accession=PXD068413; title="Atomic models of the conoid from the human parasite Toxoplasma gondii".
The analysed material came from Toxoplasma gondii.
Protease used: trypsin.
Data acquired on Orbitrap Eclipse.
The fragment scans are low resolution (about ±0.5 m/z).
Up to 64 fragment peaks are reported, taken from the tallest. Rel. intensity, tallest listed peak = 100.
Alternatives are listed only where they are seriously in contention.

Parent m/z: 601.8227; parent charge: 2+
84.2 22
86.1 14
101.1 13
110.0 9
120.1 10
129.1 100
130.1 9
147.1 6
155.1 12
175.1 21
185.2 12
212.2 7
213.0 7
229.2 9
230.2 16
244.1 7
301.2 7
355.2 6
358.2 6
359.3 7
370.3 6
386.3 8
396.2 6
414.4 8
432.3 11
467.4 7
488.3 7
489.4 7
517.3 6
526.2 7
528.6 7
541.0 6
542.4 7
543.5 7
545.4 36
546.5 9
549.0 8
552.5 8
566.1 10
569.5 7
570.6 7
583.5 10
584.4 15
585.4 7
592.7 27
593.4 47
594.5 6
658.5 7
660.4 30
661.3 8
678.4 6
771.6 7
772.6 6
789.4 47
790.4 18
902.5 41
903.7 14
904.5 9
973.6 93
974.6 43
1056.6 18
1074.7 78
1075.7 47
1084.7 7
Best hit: KTALEDIQER
Assignment confidence: near certain
Theoretical neutral mass: 1201.6303 Da
Mass error: +0.5 ppm
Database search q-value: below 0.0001
Marked peaks: 973.6 -> y8 | 1074.7 -> y9 | 789.4 -> y6 | 1075.7 -> y9 M+1 | 974.6 -> y8 M+1 | 902.5 -> y7 | 545.4 -> y4 | 660.4 -> y5 | 592.7 -> prec-H2O^2 | 175.1 -> y1 | 790.4 -> y6 M+1 | 1056.6 -> y9-H2O | 230.2 -> b2 | 903.7 -> y7 M+1 | 86.1 -> L/I immonium | 101.1 -> a1 | 432.3 -> y3 | 546.5 -> y4 M+1 | 414.4 -> b4 | 661.3 -> y5 M+1 | 771.6 -> b7 | 543.5 -> b5 | 301.2 -> b3 | 212.2 -> b2-H2O | 658.5 -> b6 | 396.2 -> b4-H2O